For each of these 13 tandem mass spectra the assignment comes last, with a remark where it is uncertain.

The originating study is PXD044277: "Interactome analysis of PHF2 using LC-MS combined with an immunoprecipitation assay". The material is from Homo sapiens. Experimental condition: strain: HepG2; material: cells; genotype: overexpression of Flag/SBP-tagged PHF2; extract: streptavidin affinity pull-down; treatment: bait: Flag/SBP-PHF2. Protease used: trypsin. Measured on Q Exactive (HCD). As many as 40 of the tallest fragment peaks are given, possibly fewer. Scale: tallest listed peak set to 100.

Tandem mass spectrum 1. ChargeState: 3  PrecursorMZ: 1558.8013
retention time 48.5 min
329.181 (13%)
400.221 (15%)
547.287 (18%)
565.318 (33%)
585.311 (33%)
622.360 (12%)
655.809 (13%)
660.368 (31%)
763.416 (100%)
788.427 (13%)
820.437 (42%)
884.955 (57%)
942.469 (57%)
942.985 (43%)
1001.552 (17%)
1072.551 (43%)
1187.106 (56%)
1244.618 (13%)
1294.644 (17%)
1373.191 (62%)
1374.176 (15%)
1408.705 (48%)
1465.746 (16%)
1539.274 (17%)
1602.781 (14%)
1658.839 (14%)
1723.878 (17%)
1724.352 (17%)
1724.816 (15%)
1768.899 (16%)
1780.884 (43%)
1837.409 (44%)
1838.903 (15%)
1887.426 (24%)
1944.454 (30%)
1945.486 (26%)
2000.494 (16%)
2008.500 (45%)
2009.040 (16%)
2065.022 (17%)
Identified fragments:
329.18: b3
400.22: b4
547.29: b5
565.32: y9++
585.31: y5
660.37: b6
763.42: y12++
788.43: b7
820.44: y13++
884.96: y14++
942.47: y15++
1001.55: b9
1072.55: y17++
1187.11: y19++
1244.62: y20++
1373.19: y23++
1408.71: y24++
1602.78: y27++
1723.88: y29++
1768.90: y14
1780.88: y30++
1837.41: y31++
ID: TNIAFLQNVLNNQQFLAGTVDTQFIDENPE(+57.02)LFQLRPAQNR
Match probability: 70%
Other possibilities: none

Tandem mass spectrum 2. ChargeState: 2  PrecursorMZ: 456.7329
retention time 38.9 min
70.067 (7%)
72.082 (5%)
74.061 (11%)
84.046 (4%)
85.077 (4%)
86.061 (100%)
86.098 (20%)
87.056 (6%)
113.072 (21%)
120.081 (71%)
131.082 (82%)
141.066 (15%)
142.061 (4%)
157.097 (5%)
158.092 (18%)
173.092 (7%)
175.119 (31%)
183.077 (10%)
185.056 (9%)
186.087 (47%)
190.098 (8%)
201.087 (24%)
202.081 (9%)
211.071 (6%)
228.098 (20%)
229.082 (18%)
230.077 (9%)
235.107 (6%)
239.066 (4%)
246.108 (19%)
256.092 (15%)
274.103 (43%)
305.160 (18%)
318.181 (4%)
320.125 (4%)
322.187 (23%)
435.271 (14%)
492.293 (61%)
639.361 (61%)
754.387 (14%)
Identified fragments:
86.10: immonium L/I
120.08: immonium F
131.08: a1
158.09: y1-NH3
175.12: y1
246.11: a2
256.09: b2-H2O
274.10: b2
305.16: y2-NH3
318.18: int FGI
320.13: int DFG
322.19: y2
435.27: y3
492.29: y4
639.36: y5
754.39: y6
ID: (+57.02)-TDFGIFR
Match probability: 90%
Other possibilities: none
PTMs: carbamidomethylation on the N-terminus; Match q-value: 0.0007

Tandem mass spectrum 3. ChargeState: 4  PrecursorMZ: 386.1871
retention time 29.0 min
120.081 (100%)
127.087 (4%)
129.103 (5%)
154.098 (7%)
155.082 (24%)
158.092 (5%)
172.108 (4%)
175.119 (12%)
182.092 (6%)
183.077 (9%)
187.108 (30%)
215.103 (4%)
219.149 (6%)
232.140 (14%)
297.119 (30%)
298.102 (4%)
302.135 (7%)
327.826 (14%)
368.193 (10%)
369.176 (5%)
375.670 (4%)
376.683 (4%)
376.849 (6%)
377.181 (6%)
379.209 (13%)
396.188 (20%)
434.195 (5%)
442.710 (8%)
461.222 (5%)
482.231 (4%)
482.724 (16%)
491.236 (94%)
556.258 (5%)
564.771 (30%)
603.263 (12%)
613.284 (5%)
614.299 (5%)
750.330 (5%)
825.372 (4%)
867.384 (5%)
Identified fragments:
120.08: immonium F
158.09: y1-NH3
172.11: a2
175.12: y1
182.09: b2-H2O
183.08: b2-NH3
187.11: int DV-CO
215.10: int DV
232.14: y2
297.12: b3-H2O
298.10: b3-NH3
327.83: y8+++
376.68: y6-NH3++
376.85: y9+++
377.18: y9+++ M+1
379.21: y3
396.19: b4-H2O
434.20: y7-NH3++
442.71: y7++
482.23: y8-H2O++
482.72: y8-NH3++
491.24: y8++
556.26: y9-NH3++
564.77: y9++
603.26: int PDRD(-18.01)H
613.28: y5
614.30: y10++
750.33: int PDRD(-18.01)HF
867.38: y7-NH3
ID: QADVFPDRD(-18.01)HFGR
Match probability: 70%
Other possibilities: QADVFPD(-18.01)RDHFGR (prob. 20%)
Positional isomers that this scan does not fully resolve.

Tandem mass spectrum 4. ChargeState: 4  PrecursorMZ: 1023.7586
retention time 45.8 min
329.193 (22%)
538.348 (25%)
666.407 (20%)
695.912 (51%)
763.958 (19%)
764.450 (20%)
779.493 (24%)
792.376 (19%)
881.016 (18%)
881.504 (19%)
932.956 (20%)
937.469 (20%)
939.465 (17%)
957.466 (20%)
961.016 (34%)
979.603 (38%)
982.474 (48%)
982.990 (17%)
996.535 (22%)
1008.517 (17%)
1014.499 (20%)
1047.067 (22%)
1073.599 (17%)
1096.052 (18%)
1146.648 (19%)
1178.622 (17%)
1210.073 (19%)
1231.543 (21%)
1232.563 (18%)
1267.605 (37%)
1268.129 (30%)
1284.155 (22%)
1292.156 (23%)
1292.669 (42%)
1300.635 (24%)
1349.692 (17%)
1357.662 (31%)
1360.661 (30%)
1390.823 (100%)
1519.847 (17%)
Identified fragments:
538.35: y4
666.41: y5
695.91: y12++
779.49: y6
792.38: b7-H2O
881.02: y15++
939.47: b8-H2O
957.47: b8
961.02: y16++
979.60: y8
996.54: y17++
1014.50: b9
1047.07: y18++
1231.54: b11
1292.16: y22++
1292.67: y22++ M+1
1390.82: y12
1519.85: y13
ID: LHSLEETFGC(+57.02)GYLNDFNTAC(+57.02)LQEPQSVSILQHLLR picked at isotope +2
Match probability: 85%
Other possibilities: none
PTMs: carbamidomethylation on C10 and carbamidomethylation on C20; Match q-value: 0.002

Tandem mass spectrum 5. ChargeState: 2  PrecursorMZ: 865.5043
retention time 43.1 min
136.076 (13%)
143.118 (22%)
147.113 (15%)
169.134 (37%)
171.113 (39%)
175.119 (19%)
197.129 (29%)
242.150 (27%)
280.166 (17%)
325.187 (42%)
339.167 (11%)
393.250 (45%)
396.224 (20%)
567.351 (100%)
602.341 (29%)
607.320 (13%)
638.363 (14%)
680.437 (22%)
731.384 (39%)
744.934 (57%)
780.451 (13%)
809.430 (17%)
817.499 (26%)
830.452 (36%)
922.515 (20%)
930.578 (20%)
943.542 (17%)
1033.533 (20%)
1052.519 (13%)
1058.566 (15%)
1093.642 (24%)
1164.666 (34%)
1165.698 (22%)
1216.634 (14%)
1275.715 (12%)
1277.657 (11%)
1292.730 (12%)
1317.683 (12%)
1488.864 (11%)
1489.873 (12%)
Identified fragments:
136.08: immonium Y
143.12: a2
147.11: y1
169.13: int PV-CO
171.11: b2
197.13: int PV
242.15: b3
325.19: int PVQ
396.22: int APVQ
567.35: y5
638.36: y11-NH3++
680.44: y6
744.93: y13++
780.45: y14++
817.50: y7
930.58: y8
1093.64: y9
1275.72: y11-NH3
1292.73: y11
1488.86: y13
1489.87: y13 M+1
ID: GLAPVQAYLHIPD(-18.01)IIK
Match probability: 85%
Other possibilities: none
PTMs: dehydration on D13; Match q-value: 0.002

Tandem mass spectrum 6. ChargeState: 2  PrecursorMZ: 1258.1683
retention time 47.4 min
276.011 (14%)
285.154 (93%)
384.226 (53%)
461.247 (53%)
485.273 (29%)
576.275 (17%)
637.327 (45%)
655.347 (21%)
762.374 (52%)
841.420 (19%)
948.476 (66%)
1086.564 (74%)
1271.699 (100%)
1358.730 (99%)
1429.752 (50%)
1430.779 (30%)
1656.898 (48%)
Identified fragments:
285.15: b2
384.23: b3
461.25: y4
485.27: b4
576.28: y5
655.35: b6-H2O
762.37: y7
841.42: b7-H2O
948.48: y9
1086.56: b9
1271.70: y12
1358.73: y13
1429.75: y14
1656.90: y16
ID: (+57.02)-LNVTSTWNLASPLLSVSVDGTQR
Match probability: 70%
Other possibilities: none

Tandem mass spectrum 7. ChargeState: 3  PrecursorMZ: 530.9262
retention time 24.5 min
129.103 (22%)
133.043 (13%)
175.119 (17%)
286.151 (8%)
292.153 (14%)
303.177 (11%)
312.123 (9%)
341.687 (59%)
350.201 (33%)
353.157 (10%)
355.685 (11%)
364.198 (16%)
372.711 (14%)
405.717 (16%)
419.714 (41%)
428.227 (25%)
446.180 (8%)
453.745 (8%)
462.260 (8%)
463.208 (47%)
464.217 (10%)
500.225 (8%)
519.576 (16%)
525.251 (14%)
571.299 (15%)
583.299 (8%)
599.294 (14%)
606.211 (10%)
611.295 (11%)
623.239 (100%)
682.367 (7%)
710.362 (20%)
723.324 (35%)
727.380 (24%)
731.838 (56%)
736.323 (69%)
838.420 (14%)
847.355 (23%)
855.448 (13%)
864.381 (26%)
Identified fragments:
133.04: immonium C(cam)
175.12: y1
286.15: y2-NH3
303.18: y2
312.12: y4++
353.16: int GTH(+57.02)
355.69: b6-NH3++
364.20: b6++
419.71: b7-NH3++
428.23: b7++
446.18: y3-NH3
463.21: y3
500.23: int GTH(+57.02)F
525.25: prec-NH3+++
606.21: y4-NH3
611.30: b5-NH3
623.24: y4
710.36: b6-NH3
723.32: y11-NH3++
731.84: y11++
736.32: y5
838.42: b7-NH3
847.36: y6-NH3
855.45: b7
864.38: y6
ID: KGTH(+57.02)FVQLC(+57.02)C(+57.02)QR
Match probability: 65%
Other possibilities: none

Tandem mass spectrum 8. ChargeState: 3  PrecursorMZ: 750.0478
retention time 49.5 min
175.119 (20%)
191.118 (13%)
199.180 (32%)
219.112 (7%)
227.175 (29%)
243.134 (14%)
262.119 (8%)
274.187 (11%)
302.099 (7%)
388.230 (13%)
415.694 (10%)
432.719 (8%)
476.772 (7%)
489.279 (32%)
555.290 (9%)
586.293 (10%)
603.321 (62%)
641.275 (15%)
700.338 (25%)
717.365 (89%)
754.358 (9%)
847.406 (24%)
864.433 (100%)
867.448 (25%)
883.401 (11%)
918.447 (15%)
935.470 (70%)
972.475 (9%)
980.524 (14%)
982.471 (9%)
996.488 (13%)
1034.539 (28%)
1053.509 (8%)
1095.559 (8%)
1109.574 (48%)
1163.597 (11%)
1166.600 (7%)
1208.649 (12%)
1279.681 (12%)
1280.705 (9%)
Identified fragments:
175.12: y1
191.12: int AF-CO
199.18: a2
219.11: int AF
227.18: b2
243.13: int EL
262.12: int FN
274.19: y2
388.23: y3
432.72: y7++
489.28: y4
586.29: y5-NH3
603.32: y5
700.34: y6-NH3
717.37: y6
847.41: y7-NH3
864.43: y7
918.45: y8-NH3
935.47: y8
972.48: b8
1034.54: y9
ID: LLLE(+57.02)AMDELEVAFNNTNVR
Match probability: 25%
Other possibilities: LLLEAMDE(+57.02)LEVAFNNTNVR (prob. 25%); LLLEAMD(+57.02)ELEVAFNNTNVR (prob. 15%); LLLEAM(+57.02)DELEVAFNNTNVR (prob. 5%)
Positional isomers that this scan does not fully resolve.

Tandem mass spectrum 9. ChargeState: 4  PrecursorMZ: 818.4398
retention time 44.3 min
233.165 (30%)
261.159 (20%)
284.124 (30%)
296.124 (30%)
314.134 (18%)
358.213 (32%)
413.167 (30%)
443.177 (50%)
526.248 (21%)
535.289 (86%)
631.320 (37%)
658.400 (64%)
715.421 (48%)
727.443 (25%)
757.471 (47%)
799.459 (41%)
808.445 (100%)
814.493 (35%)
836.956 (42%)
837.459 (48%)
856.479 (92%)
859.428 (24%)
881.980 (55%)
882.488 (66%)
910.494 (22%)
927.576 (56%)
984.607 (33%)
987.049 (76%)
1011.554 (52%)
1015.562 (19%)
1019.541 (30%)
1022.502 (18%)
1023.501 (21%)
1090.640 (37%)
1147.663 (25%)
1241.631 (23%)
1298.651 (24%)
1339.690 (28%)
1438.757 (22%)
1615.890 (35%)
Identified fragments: -
ID: unknown

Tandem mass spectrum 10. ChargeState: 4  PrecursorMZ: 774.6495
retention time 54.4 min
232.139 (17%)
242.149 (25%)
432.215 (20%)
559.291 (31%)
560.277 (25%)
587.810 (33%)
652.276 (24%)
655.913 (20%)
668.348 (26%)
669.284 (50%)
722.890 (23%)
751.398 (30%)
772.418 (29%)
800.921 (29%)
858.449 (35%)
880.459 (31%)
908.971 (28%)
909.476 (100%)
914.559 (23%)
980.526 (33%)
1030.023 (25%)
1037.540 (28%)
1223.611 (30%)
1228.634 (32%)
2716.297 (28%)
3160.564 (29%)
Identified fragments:
232.14: y2
242.15: b2
432.22: y4
587.81: y10++
668.35: y6
751.40: y13++
800.92: y14++
858.45: y15++
908.97: y16++
909.48: y8
980.53: y9
1030.02: y18++
1037.54: b9
ID: LQVEHTVTEEITDVDLVH(+57.02)AQIHVAEGR
Match probability: 25%
Other possibilities: LQVEHTVTEEITD(+57.02)VDLVHAQIHVAEGR (prob. 5%)
Positional isomers that this scan does not fully resolve.

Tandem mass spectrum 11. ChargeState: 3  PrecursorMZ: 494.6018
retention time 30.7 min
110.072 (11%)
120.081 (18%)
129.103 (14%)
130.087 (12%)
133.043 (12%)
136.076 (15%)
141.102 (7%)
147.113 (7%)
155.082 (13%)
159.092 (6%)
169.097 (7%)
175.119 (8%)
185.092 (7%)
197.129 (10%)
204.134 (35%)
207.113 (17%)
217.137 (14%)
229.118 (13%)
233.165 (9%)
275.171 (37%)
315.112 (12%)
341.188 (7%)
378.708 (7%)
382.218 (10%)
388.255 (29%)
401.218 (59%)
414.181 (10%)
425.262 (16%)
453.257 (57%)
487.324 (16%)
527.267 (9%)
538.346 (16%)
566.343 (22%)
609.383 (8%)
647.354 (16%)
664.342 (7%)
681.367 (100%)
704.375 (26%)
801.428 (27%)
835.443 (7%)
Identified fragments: -
ID: unknown

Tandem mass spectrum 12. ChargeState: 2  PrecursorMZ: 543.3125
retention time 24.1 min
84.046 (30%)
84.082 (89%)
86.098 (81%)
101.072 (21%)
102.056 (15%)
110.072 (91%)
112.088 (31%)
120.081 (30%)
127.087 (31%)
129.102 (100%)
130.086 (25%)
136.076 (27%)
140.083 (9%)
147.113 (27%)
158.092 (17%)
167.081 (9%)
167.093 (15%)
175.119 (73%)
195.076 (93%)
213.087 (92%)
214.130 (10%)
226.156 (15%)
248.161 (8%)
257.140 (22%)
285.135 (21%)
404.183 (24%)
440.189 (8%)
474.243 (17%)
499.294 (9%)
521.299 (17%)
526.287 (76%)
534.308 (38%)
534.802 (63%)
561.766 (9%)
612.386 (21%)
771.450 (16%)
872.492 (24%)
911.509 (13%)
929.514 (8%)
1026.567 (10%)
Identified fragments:
84.05: immonium Q-NH3
86.10: immonium L/I
101.07: immonium Q
112.09: immonium R-NH3
158.09: y1-NH3
175.12: y1
214.13: b1
474.24: y5
499.29: b4
534.31: prec-H2O++
534.80: prec-NH3++
612.39: b5
771.45: y8
872.49: y9
911.51: b9
ID: (+57.02)-RTALLGGGQR
Match probability: 70%
Other possibilities: none

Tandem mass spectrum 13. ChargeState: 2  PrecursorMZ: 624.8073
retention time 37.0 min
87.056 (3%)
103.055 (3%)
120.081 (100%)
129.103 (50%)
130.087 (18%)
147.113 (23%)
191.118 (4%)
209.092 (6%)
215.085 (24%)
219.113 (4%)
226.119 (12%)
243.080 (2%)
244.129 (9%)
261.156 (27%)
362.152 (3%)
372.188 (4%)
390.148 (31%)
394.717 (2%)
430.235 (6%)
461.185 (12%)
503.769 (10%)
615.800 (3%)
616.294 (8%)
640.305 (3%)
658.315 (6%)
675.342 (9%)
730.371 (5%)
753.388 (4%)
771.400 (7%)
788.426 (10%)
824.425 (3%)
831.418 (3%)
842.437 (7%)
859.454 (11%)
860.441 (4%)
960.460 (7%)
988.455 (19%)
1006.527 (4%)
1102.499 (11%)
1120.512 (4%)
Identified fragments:
87.06: immonium N
120.08: immonium F
129.10: y1-H2O
130.09: y1-NH3
147.11: y1
191.12: int FA-CO
215.09: a2
219.11: int FA
243.08: b2
244.13: y2-NH3
261.16: y2
362.15: a3
372.19: y3-H2O
390.15: b3
394.72: y6++
430.24: y7++
461.19: b4
503.77: y8++
615.80: prec-H2O++
616.29: prec-NH3++
658.32: y5-NH3
675.34: y5
730.37: b6
771.40: y6-NH3
788.43: y6
842.44: y7-NH3
960.46: a8
988.46: b8
1006.53: y8
1102.50: b9
ID: C(+39.99)VFALREENK
Match probability: 75%
Other possibilities: none